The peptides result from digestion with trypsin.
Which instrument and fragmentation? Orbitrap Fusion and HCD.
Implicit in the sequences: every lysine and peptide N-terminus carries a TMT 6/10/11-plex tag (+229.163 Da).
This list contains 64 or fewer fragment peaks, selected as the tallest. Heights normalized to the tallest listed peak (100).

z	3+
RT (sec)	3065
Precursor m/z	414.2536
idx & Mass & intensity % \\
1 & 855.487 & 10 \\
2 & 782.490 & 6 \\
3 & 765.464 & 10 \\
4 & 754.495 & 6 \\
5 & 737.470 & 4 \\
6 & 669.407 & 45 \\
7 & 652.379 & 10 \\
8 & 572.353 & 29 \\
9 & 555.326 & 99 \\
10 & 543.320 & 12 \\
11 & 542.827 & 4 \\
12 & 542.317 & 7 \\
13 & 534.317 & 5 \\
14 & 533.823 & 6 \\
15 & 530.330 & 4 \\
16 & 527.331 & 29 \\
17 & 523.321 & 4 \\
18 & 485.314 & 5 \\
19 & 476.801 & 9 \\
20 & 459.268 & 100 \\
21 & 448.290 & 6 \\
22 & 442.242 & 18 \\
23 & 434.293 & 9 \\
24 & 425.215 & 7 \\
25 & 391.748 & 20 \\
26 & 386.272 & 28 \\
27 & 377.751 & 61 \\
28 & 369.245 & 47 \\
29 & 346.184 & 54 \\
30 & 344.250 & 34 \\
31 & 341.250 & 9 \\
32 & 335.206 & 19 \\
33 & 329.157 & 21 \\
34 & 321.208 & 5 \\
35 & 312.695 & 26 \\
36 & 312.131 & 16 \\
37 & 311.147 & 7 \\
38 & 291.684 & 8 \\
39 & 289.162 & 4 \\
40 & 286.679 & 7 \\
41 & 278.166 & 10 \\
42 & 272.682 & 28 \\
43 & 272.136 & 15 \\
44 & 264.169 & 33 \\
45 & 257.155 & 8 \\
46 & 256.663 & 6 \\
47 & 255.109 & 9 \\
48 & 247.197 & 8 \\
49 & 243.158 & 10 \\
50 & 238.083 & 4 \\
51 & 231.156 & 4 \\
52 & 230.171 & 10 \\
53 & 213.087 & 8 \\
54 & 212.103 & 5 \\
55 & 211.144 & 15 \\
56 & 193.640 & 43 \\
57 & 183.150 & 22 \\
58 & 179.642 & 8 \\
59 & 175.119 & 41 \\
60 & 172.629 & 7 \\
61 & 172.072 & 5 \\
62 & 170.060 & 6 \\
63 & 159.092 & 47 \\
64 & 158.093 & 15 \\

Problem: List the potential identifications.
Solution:
#1 RWPIIGNR: 99%

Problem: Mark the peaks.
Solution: y1 175.12 | y2 289.16 | y3 346.18 | y4 459.27 | y7 855.49 | b1 386.27 | b1++ 193.64 | b2 572.35 | b2++ 286.68 | b3 669.41 | b3++ 335.21 | b4 782.49 | b4++ 391.75 | b5++ 448.29 | b6++ 476.80 | b7++ 533.82 | y1-NH3 158.09 | y2-NH3 272.14 | y3-NH3 329.16 | y4-NH3 442.24 | b2-NH3 555.33 | b2-NH3++ 278.17 | b3-NH3 652.38 | b4-NH3 765.46 | a4 754.50 | GN internal 172.07 | PI-CO internal 183.15 | PI internal 211.14 | immonium W 159.09 | whole tag 230.17

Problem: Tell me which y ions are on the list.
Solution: y1, y2, y3, y4 and y7.

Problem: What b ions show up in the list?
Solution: b1, b2, b3, b4, b5, b6 and b7.

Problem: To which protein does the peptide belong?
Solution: Glycerol-3-phosphate dehydrogenase (Gpo1, Q7K569), residues 513 to 520.

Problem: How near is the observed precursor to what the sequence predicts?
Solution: The calculated m/z equals 414.2540; accordingly, the error equals -1.1 ppm.